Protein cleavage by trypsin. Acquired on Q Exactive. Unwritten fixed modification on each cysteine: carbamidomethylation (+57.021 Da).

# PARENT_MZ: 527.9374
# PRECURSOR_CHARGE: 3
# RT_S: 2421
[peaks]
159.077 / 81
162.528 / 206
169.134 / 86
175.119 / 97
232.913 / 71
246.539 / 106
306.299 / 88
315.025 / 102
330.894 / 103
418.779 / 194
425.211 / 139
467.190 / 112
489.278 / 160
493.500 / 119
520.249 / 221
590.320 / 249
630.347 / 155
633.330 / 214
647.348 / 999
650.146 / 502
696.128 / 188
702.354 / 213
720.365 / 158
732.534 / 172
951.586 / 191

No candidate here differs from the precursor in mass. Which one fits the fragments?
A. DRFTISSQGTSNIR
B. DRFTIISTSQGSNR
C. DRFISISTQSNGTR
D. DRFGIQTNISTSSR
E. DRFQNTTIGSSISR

DRFTISSQGTSNIR, candidate A. Series b and y, matched ions: 7 for A, 3 for B, 1 for C, 1 for D and 1 for E.

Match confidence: 99%
Explained peaks: 159.077 [internal-GT], 175.119 [y1], 489.278 [y4], 520.249 [b4], 590.320 [y5], 633.330 [b5], 647.348 [y6], 702.354 [b6-H2O], 720.365 [b6]